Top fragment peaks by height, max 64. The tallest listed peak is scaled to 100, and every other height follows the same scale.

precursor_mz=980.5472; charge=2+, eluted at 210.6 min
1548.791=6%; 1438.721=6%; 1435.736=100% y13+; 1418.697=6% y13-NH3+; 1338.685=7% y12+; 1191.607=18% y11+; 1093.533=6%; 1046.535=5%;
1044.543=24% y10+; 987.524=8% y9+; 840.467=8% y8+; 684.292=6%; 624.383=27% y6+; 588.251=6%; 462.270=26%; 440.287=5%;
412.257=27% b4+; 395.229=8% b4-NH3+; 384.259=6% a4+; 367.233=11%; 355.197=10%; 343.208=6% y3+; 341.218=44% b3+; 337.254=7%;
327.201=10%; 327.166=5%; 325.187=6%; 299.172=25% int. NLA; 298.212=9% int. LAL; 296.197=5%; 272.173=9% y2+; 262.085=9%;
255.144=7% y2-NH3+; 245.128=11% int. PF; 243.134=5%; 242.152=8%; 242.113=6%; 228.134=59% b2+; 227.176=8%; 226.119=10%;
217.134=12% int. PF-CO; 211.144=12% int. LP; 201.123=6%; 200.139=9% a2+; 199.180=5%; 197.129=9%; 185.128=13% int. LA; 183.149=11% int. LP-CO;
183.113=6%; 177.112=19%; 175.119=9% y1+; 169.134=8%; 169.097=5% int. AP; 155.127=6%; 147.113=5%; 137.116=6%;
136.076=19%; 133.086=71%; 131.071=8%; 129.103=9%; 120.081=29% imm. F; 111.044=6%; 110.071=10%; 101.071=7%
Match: LNLALPFFGFSEPLAAPR (very strong, 99%)
Mods: none; Formula: C95H142N22O23; Monoisotopic mass: 1959.0618 Da; Backbone bonds with an ion: 13 of 17

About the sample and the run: Organism: Homo sapiens. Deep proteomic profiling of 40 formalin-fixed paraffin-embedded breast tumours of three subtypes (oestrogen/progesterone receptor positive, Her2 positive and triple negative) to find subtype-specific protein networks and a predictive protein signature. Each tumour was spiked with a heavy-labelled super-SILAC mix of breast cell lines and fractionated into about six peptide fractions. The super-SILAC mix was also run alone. Sample details: material: breast tumour tissue (FFPE) spiked with super-SILAC mix. Fragmentation was done with HCD.